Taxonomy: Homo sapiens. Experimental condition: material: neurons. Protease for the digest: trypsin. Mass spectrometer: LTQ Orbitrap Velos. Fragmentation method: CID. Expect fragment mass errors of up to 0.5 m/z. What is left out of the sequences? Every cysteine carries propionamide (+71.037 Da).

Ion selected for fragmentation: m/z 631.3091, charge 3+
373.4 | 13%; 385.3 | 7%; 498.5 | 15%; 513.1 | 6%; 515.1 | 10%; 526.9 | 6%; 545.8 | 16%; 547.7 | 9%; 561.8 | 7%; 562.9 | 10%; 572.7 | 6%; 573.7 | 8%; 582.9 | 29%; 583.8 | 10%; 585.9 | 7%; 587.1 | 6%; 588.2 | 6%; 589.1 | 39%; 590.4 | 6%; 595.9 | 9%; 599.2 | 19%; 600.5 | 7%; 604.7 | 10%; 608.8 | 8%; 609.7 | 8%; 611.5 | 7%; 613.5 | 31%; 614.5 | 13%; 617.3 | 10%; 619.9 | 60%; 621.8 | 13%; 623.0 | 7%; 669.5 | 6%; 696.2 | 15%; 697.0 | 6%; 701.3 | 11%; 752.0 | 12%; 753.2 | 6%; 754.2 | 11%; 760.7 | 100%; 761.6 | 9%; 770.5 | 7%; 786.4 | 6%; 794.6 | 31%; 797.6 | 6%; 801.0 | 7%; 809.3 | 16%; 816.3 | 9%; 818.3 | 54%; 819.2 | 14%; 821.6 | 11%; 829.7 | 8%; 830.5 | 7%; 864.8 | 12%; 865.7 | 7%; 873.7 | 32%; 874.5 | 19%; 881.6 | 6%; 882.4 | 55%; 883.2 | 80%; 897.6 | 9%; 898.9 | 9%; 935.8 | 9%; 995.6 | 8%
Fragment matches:
770.5 → y7
995.6 → y9
760.7 → y14^2
818.3 → y15^2
545.8 → y15^3
882.4 → y16^2
589.1 → y16^3
897.6 → b8
561.8 → b10^2
701.3 → b12^2
794.6 → b14^2
873.7 → b16^2
Top candidate: KEDLRPSAPQQEGEASK and a sodium ion in place of a proton (+21.982 Da), position not fixed by the fragments
Probability correct: 90%
Close rivals: none
Protein match: Gamma-synuclein (SNCG, O76070) | Organism: Homo sapiens